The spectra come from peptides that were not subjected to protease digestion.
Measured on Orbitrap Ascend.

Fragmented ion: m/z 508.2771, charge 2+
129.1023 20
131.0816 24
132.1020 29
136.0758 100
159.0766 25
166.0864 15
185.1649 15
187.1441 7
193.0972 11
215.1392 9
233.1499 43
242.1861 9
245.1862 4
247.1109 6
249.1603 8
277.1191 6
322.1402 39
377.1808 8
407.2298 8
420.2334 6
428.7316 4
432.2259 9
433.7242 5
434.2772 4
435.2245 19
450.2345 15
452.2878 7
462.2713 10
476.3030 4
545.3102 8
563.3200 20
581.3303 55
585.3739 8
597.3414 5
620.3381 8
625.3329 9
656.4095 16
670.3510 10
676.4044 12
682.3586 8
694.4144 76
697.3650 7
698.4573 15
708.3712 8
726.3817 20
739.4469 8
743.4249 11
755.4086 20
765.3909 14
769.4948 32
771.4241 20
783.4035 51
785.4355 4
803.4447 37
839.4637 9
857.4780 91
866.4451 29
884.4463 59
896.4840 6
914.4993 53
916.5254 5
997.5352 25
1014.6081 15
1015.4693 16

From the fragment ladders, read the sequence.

The neutral mass is 1014.540 Da for the 2+ precursor at m/z 508.2771.

The y ions, taken from the C-terminus, build up from water plus a proton (19.018):
y1 132.1020: +113.0842 = L/I
y2 233.1499: +101.0479 = T
y? 581.3303: +348.1804 = an unresolved gap
y? 694.4144: +113.0841 = L/I
y? 857.4780: +163.0636 = Y
y? 914.4993: +57.0213 = G
Gap between the last y ion and the whole peptide (MH+): 101.05 = T

Starting from a proton (1.007), the b series reads from the N-terminus:
b2 159.0766: +158.0693 = a gap that could be A + S, or G + T
b3 322.1402: +163.0636 = Y
b4 435.2245: +113.0843 = L/I
b5 563.3200: +128.0955 = K
b6 620.3381: +57.0181 = G
b7 783.4035: +163.0654 = Y
b8 884.4463: +101.0428 = T
Step from the last b ion to MH+ less water: 113.09 = L/I

We match the spectrum to TGYLKGYTL, calculated mass 1014.539 Da. The ladders do not distinguish L from I.

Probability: 0.99
Peak annotations: 136.0758 = Imm-Y, 857.4780 = y7, 694.4144 = y6, 884.4463 = b8, 581.3303 = y5, 914.4993 = y8, 783.4035 = b7, 233.1499 = y2, 322.1402 = b3, 866.4451 = b8-18, 132.1020 = y1, 159.0766 = b2, 131.0816 = a2, 563.3200 = b5, 755.4086 = a7, 435.2245 = b4, 450.2345 = int KGYT, 765.3909 = b7-18, 676.4044 = y6-18, 462.2713 = int GYLK, 215.1392 = y2-18, 839.4637 = y7-18, 242.1861 = int LK, 620.3381 = b6, 545.3102 = b5-18, 407.2298 = a4, 896.4840 = y8-18, 420.2334 = y7-18(2+), 433.7242 = b8-18(2+)